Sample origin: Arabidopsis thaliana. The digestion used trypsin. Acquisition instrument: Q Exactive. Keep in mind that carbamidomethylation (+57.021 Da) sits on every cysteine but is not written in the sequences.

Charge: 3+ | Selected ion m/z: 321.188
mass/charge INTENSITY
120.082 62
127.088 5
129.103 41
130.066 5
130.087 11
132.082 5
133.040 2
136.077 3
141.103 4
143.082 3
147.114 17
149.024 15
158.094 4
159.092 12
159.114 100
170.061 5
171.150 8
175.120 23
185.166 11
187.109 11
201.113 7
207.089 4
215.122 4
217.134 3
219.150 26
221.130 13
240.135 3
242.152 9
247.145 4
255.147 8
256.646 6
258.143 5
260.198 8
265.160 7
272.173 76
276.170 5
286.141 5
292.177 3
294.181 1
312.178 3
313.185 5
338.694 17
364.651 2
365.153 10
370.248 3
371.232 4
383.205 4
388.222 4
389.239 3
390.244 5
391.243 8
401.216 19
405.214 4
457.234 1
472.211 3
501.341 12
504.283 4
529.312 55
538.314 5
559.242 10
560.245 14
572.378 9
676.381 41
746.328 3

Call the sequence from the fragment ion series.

Precursor neutral mass is 960.542 Da (m/z 321.188, charge state 3+).

Take water plus a proton (19.018) as the start and read the y series from the C-terminus:
y1 175.120: +156.102 = R
y2 272.173: +97.053 = P
y3 401.216: +129.043 = E
y4 529.312: +128.096 = K
y5 676.381: +147.069 = F
Taking the last y ion from MH+ leaves 285.17 = residues not identified by this step

Sequence with mass gaps: [285.17 Da]FKEPR.

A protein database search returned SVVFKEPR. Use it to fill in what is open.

Gap 285.17 -> SVV (285.169)
The whole peptide comes to 960.539 Da, against 960.542 measured.

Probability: 99%
Fragment annotation: {"120.082": "F immonium", "158.094": "y1-NH3", "159.114": "a2", "175.120": "y1", "187.109": "b2", "201.113": "y3^2", "219.150": "internal VF-CO", "247.145": "internal VF", "255.147": "y2-NH3", "256.646": "y4-NH3^2", "265.160": "y4^2", "272.173": "y2", "276.170": "internal FK", "292.177": "y7^3", "338.694": "y5^2", "383.205": "y3-H2O", "401.216": "y3", "405.214": "internal FKE", "504.283": "internal VFKE", "529.312": "y4", "676.381": "y5"}